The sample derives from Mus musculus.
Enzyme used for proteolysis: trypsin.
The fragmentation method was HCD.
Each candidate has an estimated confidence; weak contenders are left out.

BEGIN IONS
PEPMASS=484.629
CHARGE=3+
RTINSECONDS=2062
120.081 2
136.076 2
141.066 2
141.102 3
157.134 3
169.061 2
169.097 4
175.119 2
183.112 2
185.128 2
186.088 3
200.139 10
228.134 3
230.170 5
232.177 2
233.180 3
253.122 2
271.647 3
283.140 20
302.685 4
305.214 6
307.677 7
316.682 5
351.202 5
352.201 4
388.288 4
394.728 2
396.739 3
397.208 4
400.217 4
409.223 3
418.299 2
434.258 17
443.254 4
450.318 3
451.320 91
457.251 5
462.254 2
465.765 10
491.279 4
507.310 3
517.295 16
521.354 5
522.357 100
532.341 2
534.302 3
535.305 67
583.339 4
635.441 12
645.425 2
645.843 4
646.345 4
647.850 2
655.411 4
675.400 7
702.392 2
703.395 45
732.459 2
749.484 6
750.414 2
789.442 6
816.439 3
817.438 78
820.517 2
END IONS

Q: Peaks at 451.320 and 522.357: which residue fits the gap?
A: Observed difference: 71.037. Matching residue: alanine (A). Residue mass: 71.037.

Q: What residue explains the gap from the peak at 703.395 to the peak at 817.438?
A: Peak-to-peak difference 114.043; matches asparagine (N), residue mass 114.043.

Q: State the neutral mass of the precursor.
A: With 1.00728 as the proton mass, (m/z − 1.00728) × 3 = 1450.865 Da.

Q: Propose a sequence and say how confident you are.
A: (tmtpro)-ETPANLAK(tmtpro)
Match probability: 0.99

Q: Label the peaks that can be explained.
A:
141.102 → internal PA-28
157.134 → internal LA-28
169.097 → internal PA
185.128 → internal LA
186.088 → internal AN
200.139 → internal NL-28
228.134 → internal NL
283.140 → internal PAN
305.214 → whole tag
434.258 → b1
451.320 → y1
507.310 → a2
517.295 → b2-18
522.357 → y2
535.305 → b2
635.441 → y3
675.400 → a4
703.395 → b4
732.459 → y4-17
749.484 → y4
789.442 → a5
817.438 → b5
820.517 → y5